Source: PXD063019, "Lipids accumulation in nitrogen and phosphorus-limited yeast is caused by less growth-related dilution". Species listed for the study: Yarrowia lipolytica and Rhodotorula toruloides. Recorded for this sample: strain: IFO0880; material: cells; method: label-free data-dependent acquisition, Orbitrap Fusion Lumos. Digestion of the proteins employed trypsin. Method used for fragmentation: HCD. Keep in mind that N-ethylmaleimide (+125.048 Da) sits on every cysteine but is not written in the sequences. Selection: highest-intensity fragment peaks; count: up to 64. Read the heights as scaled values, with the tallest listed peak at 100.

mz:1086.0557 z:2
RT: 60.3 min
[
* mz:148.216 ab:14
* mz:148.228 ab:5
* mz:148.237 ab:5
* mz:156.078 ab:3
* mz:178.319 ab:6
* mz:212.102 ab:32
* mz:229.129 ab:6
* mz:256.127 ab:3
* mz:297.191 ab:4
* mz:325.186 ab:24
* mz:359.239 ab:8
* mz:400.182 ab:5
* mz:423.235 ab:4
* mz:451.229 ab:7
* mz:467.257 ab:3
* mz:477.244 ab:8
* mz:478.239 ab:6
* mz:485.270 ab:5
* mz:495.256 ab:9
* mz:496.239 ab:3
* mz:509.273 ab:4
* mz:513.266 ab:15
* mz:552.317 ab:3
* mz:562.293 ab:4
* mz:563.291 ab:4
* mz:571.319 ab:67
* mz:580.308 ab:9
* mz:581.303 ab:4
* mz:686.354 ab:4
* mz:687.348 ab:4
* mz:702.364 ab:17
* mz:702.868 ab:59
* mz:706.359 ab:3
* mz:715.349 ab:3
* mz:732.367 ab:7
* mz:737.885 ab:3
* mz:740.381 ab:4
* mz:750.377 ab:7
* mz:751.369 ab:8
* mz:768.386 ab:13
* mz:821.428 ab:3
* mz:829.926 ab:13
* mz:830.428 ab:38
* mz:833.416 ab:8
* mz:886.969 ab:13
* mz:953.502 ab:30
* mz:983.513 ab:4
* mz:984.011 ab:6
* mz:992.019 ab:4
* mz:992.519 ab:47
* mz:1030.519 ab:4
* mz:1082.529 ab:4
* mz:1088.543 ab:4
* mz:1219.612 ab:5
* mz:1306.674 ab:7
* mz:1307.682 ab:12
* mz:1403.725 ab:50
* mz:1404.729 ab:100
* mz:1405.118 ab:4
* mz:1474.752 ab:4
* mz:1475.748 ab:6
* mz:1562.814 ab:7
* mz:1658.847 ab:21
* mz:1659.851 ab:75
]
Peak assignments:
ion	m/z
y2-NH3+	229.129
internal PSA	256.127
internal PNL	325.186
y3+	359.239
b4+	400.182
internal PPQQ	451.229
a5+	485.270
b5-H2O+	495.256
b5-NH3+	496.239
internal PNLPS	509.273
b5+	513.266
y5+	571.319
internal PNLPSA	580.308
y13++	702.364
y14++	737.885
b8-H2O+	750.377
b8+	768.386
y16++	829.926
y9+	953.502
y19++	992.019
y12+	1306.674
y13+	1403.725
y14+	1474.752
y14+ 13C	1475.748
y16+	1658.847
Likeliest peptide: STPNLPSAPPQQPGLDPDIAR (very high, 99%)
Elemental formula: C94H151N27O32 | Intensity explained: 39% | Backbone bonds with an ion: 9 of 20 | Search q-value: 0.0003 | Order taken from the database: S1-T2, P3-N4, P6-S7, P10-Q12, P13-D16, P17-D18, I19-R21